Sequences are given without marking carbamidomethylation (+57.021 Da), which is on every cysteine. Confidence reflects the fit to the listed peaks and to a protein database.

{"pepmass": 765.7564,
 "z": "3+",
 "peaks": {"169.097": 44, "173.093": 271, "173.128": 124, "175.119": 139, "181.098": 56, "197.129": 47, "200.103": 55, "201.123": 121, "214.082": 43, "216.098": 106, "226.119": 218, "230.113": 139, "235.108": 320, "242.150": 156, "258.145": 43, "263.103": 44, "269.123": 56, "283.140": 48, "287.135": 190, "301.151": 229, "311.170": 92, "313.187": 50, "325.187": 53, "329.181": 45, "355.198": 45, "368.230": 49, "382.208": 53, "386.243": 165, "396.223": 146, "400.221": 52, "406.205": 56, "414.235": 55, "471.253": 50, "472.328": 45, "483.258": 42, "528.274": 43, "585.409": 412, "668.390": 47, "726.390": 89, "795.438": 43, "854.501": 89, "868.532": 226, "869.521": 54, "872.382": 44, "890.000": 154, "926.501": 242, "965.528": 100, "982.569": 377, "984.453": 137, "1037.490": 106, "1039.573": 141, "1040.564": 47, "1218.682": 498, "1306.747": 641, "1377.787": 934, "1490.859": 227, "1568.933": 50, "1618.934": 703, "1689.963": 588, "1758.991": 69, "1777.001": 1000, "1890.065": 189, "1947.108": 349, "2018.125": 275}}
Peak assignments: none
Peptide call: no peptide assigned
Measured neutral mass: 2294.247 Da

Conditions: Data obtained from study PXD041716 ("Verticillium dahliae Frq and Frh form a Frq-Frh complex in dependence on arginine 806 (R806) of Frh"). organism=Verticillium dahliae JR2. Proteins were proteolysed with trypsin. Analysis was carried out on Q Exactive HF. Where isotope peaks gave a fragment's charge, it was converted to its singly charged m/z.